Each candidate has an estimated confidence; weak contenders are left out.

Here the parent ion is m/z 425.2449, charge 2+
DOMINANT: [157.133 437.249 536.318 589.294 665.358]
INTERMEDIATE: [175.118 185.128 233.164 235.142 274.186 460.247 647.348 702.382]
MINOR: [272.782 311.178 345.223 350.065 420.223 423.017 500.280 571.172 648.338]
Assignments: a(2) (157.133), y(1) (175.118), b(2) (185.128), y(2) (274.186), y(3)-17 (420.223), y(3) (437.249), y(4) (536.318), y(5)-18 (647.348), y(5)-17 (648.338), y(5) (665.358)
Best hit: ALEVYVR (confident, 99%)
Explained intensity: 76%; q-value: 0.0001; Protein match: Acetyl-CoA carboxylase 1 (ACACA, Q13085); Precursor neutral mass: 848.475 Da; Peptide ends: one end was not made by the enzyme; Stretches of unproven order: A1-L2

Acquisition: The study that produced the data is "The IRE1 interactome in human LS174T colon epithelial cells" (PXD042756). Taxon: Homo sapiens. Cleaved with trypsin. The experiment used Q Exactive as its mass spectrometer. Multiply charged fragments may be listed at their singly charged m/z, since the data were charge-deconvoluted.